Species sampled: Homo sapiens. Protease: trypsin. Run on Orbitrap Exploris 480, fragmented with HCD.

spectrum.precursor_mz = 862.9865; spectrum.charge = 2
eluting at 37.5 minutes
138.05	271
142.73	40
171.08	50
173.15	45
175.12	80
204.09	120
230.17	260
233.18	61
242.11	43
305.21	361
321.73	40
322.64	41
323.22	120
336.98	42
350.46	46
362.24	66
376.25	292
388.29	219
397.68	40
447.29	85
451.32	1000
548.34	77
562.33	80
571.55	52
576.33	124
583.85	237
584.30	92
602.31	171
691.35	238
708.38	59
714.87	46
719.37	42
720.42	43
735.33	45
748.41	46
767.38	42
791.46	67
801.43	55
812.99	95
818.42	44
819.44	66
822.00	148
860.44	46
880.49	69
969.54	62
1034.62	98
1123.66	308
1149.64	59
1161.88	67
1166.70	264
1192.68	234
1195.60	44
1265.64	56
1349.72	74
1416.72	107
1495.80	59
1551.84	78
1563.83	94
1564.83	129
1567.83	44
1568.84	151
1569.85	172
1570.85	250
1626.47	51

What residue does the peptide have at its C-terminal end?
K = lysine.

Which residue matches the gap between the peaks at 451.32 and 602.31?
The peaks are 150.99 apart, matching cysteine (C) with trioxidation with residue mass 150.99.

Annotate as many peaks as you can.
y1: 451.32
y2: 602.31
y3: 1034.62
y4: 1149.64
y6: 1349.72
b1: 376.25
b2: 447.29
b3: 576.33
b4: 691.35
b5: 1123.66
b5++: 562.33
y2-H2O: 584.30
a3: 548.34
internal AEDK(+304.21): 748.41
cleaved tag: 305.21

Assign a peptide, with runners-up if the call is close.
(+304.21)-AAEDK(+304.21)C(+47.98)K(+304.21)
Estimated probability: 0.90

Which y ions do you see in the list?
y1, y2, y3, y4 and y6.

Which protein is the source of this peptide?
Isoform 2 of Tropomyosin alpha-4 chain (TPM4, P67936-2), residues 31 to 37.